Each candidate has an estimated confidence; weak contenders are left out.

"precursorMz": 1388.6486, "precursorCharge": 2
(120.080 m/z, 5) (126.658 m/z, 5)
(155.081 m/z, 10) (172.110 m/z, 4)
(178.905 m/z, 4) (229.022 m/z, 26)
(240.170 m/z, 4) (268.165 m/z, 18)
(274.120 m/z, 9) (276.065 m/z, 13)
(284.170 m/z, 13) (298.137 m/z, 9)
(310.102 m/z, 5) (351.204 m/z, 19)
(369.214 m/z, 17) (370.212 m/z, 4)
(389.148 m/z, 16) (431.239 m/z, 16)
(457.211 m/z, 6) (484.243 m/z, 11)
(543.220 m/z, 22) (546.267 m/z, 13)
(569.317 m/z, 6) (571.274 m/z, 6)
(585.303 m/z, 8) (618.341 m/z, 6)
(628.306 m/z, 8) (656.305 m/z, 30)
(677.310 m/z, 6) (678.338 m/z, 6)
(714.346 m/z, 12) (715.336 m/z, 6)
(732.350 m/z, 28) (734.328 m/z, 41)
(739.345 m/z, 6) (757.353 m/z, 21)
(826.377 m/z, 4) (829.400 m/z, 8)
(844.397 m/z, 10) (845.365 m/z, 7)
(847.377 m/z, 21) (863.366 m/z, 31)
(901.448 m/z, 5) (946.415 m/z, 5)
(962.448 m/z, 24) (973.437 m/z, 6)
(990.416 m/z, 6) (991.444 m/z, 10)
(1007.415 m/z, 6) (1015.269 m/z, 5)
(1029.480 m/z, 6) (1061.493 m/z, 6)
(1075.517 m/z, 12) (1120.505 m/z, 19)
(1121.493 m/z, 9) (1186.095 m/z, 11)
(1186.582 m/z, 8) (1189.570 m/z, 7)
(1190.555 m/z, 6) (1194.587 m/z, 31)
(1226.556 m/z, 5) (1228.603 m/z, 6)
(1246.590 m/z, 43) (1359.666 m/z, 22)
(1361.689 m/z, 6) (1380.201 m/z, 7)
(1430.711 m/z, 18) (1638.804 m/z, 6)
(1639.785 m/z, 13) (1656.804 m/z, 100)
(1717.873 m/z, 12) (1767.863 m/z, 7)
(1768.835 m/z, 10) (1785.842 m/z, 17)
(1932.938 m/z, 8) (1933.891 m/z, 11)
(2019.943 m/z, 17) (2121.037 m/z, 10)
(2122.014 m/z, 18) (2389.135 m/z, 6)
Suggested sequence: IC[Carbamidomethyl]DPGLTSFEPEALGNLVEGMDFHK [0.99]
Precursor error: -2.1 ppm
Share of listed intensity explained: 66%
Bonds covered: 20 of 24
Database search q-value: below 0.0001
Source protein: Calcium/calmodulin-dependent protein kinase type II subunit gamma (CAMK2G, Q13555)
Protein's organism: Homo sapiens
Peak assignments: 284.17 is y(2) +HK, 431.24 is y(3) +F, 546.27 is y(4) +D, 677.31 is y(5) +M, 734.33 is y(6) +G, 863.37 is y(7) +E, 962.45 is y(8) +V, 1075.52 is y(9) +L, 1189.57 is y(10) +N, 1246.59 is y(11) +G, 1359.67 is y(12) +L, 1430.71 is y(13) +A, 1656.80 is y(15) +PE, 1785.84 is y(16) +E, 1932.94 is y(17) +F, 2019.94 is y(18) +S, 2121.04 is y(19) +T, 1194.59 is y(22)^2 +PGL, 274.12 is b(2) +IC[Carbamidomethyl], 389.15 is b(3) +D, 543.22 is b(5) +PG, 656.31 is b(6) +L, 757.35 is b(7) +T, 844.40 is b(8) +S, 991.44 is b(9) +F, 1120.51 is b(10) +E, 845.37 is y(7)-H2O, 1638.80 is y(15)-H2O, 1639.79 is y(15)-NH3, 1767.86 is y(16)-H2O, 1768.84 is y(16)-NH3, 739.35 is b(7)-H2O, 826.38 is b(8)-H2O, 973.44 is b(9)-H2O, 155.08 is int(PG), 268.17 is int(PGL), 276.07 is int(C[Carbamidomethyl]D), 298.14 is int(PEA), 369.21 is int(PGLT), 120.08 is imm(F)

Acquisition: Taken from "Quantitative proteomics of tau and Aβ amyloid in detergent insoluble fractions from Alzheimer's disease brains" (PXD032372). The biological source of the sample is Homo sapiens. Sample conditions: material: frontal cortex; clinical group: Alzheimer's disease. The peptides come from proteins digested with trypsin. Instrument: Orbitrap Eclipse (fragmentation by HCD).